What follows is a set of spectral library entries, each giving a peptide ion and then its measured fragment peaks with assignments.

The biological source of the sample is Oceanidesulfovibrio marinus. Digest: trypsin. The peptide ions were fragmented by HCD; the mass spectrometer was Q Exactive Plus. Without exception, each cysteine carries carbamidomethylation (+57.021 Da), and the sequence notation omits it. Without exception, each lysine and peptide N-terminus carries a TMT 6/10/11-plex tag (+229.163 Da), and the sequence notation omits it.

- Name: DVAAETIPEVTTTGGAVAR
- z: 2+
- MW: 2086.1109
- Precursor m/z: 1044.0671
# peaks
1158.612 100 y12
929.514 51 b7
816.430 45 b6
345.197 40 b1
515.302 36 b3
444.265 35 b2
715.382 35 b5
911.504 28 b7-H2O
586.339 27 b4
1035.060 20 precursor-H2O++
116.004 19
1372.743 19 y14
116.060 18
175.119 15 y1
1271.693 14 y13
230.170 14 tag ion
1643.863 13 y17
1572.824 13 y16
798.419 12 b6-H2O
1501.784 12 y15
1022.050 11
416.270 10 a2
1929.998 10
833.449 9 y9
932.514 9 y10
1742.929 8
116.009 8
248.181 7
116.065 7
901.515 6 a7
261.007 5
530.304 5 y6
732.394 5 y8
261.132 5
772.397 5
687.389 4 a5
1254.675 4 b10
1155.604 4 b9
558.344 4 a4
1928.997 3
261.025 3
246.156 3 y2
885.490 3
273.212 3
631.353 3 y7
261.150 3
487.307 3 a3
1061.560 3 y11
815.429 3 y9-H2O
1857.945 2
345.222 2 y3
326.171 2 int PEV
1141.589 2 y12-NH3
1912.992 2 b18
344.195 2
1114.588 2
1026.554 2
1355.728 2 b11
714.378 2
1012.038 2
473.284 2 y5
788.436 2 a6
928.509 2
301.670 2
Assignment confidence: firm

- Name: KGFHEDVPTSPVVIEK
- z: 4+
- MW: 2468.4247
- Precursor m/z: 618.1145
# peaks
636.361 100 b7++
505.318 92 y2
376.275 72 y1
586.827 61 b6++
769.922 42 b10-H2O++
717.470 37 y4
433.297 36
778.927 26 b10++
876.987 25 b12++
169.133 23 int VP-CO
633.413 21
197.128 20 int VP
513.617 19
507.613 19
230.170 17 tag ion
545.968 15
185.165 15 int VI-CO
471.171 13
760.916 13
735.411 12 b9++
227.102 11
546.379 10
136.076 10
296.196 10 int PVV
250.118 9
390.165 9
424.577 9 b7+++
489.183 9
388.135 9
268.128 9
726.407 9 b9-H2O++
487.308 8 y2-H2O
309.704 8 y3++
732.449 8
635.858 7
489.359 7
747.907 7
596.951 7
456.927 7 b8+++
584.255 7
1271.713 7 b7
213.160 7 int VI
862.991 7
498.942 7
110.072 7 imm. H
484.605 6
537.297 6
684.888 6 b8++
185.092 6 int SP
816.539 5 y5
215.139 5 int IE-CO
187.071 5
586.323 5
519.619 5 b10+++
622.361 5
482.259 5 int PTSPV
284.159 5 int SPV
1172.643 5 b6
457.299 5 y6++
756.914 4
243.134 4 int IE
586.412 4
746.497 4
270.108 4
Assignment confidence: firm

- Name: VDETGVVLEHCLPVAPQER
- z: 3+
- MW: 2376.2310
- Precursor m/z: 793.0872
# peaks
796.430 100 y7
110.072 52 imm. H
734.869 38 b11++
1171.640 32 b9
830.445 30 b6
1069.546 29 y9
929.513 27 b7
909.514 27 y8
654.853 27 b10++
720.871 25
689.364 18
175.119 17 y1
529.273 17 y4
791.410 17 b12++
603.805 17 y10++
417.161 16
1042.598 14 b8
731.376 14 b5
745.906 12
600.309 11 y5
465.260 11
298.096 10 int HC
1206.604 10 y10
663.367 10
230.170 10 tag ion
1152.591 9
248.181 8
444.265 7 b2
227.102 7
777.414 6
512.247 6 y4-NH3
415.726 6
376.275 5
1335.646 5 y11
267.109 5 int EH
120.081 5
640.856 5
329.238 4 b1
750.472 4
221.398 4
745.634 4
802.452 4 a6
411.180 4 int HCL
136.076 4
787.080 4 precursor-H2O+++
427.138 4 int EHC
687.351 4
729.472 4
573.308 3 b3
1051.544 3 y9-H2O
518.208 3
521.802 3
699.379 3 y6
243.134 3 int LE
226.118 3 int PQ
221.103 3
213.160 3 int VL
393.169 3
904.477 3
207.088 3
889.474 3 b14++
779.402 3 y7-NH3
155.093 3
855.441 3
Assignment confidence: firm

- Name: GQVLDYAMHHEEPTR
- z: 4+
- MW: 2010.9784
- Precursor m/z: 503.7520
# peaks
415.249 100 b2
514.318 95 b3
300.061 62
299.061 57
768.362 39 y6
416.036 39
136.076 37 imm. Y
110.071 36 imm. H
693.298 31 y11++
167.055 28
453.214 28 y7++
486.323 26 a3
373.219 24 y3
175.119 21 y1
631.303 20 y5
149.045 19
635.784 19 y10++
554.253 18 y9++
251.102 16 int DY-CO
742.428 16 b5
360.028 15
384.685 15 y6++
279.097 14 int DY
345.976 13
350.134 13 int DYA
905.420 13 y7
248.180 11
387.255 11 a2
230.170 11 tag ion
518.734 10 y8++
415.036 10
376.275 9
282.051 9
287.191 9 b1
359.027 9
281.050 8
344.975 8
269.106 8 int MH
229.118 8 int LD
239.095 8
194.131 7
168.054 7
240.095 7
304.217 6
235.152 6
243.665 6
749.839 6 y12++
495.313 6
627.403 5 b4
340.143 5 int AMH
684.791 5 y11-NH3++
338.182 5
590.239 4
618.232 4
275.124 4 int HH
1036.460 4 y8
220.438 4
684.292 4 y11-H2O++
497.293 4 b3-NH3
487.308 4
150.044 4
356.192 4 y3-NH3
207.112 4
482.761 4
Assignment confidence: firm